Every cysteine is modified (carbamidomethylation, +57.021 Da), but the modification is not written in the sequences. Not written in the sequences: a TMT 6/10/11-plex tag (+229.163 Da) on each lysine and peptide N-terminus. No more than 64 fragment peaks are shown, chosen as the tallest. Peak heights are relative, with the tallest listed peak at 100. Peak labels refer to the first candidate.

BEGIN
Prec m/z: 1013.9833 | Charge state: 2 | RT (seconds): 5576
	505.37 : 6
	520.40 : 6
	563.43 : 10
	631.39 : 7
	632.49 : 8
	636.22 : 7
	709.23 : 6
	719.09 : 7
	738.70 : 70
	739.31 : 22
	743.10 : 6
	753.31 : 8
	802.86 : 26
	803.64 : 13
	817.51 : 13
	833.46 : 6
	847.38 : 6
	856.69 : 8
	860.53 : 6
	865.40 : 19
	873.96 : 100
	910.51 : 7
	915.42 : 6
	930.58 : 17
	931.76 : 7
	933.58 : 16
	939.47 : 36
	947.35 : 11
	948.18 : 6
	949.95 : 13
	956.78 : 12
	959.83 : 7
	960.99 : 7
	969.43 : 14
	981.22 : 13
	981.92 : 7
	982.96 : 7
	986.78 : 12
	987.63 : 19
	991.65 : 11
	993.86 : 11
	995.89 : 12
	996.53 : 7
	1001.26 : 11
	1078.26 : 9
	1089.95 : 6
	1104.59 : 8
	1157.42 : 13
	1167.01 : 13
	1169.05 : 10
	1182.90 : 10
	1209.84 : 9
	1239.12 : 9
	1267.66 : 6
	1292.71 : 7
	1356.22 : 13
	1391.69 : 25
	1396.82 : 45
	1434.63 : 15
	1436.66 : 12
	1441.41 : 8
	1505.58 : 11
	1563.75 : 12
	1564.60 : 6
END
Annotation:
- 636.22: y5
- 933.58: b7
- 1292.71: b11
- 1391.69: b12 +V
- 1505.58: b13 +N
- 915.42: b7-18
Likeliest peptide: ISADTTDNSGTVNQIMM, 85%; alternatively another sequence or form, 15%
Modifications: only the fixed ones | Monoisotopic mass: 2025.9550 Da | Precursor mass error: -1.5 ppm | Protein match: Dual specificity protein kinase TTK (TTK, P33981) | Position in protein: 41-57 | Taxon: Homo sapiens | Residues the ladder does not order: I1-D7, N8-T11, Q14-M17

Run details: Sample source (organism): Homo sapiens. Sample details: fraction: 17. Peptides were produced with trypsin as the protease. The instrument in this experiment was Orbitrap Fusion Lumos; ions were fragmented by CID. The fragment scans are low resolution (about ±0.5 m/z).